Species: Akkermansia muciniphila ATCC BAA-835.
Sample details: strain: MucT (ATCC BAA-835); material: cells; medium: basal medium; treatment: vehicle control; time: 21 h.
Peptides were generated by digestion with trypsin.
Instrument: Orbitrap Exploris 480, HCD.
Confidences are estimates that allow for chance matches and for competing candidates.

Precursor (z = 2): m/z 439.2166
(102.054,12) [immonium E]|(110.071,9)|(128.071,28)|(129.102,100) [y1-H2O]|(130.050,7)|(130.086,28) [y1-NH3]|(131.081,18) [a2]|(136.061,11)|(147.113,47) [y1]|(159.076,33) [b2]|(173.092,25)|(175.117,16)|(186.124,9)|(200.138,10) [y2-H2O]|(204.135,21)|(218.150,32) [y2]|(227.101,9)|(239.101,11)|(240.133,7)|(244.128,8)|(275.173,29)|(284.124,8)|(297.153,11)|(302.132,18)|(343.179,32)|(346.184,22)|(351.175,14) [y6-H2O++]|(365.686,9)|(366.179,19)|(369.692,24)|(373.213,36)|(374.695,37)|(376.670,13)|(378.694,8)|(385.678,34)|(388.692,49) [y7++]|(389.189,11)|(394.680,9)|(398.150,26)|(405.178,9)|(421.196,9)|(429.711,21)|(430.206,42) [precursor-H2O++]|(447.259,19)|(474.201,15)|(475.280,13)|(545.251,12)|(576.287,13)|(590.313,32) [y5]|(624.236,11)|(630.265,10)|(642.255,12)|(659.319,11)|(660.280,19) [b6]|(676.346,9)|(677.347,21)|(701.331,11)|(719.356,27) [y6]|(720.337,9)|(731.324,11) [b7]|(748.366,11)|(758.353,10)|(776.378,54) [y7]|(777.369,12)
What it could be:
1. TGEDKEAK - 99%
Modified residues: none
Formula: C35H60N10O16
Backbone bonds with an ion: 5 of 7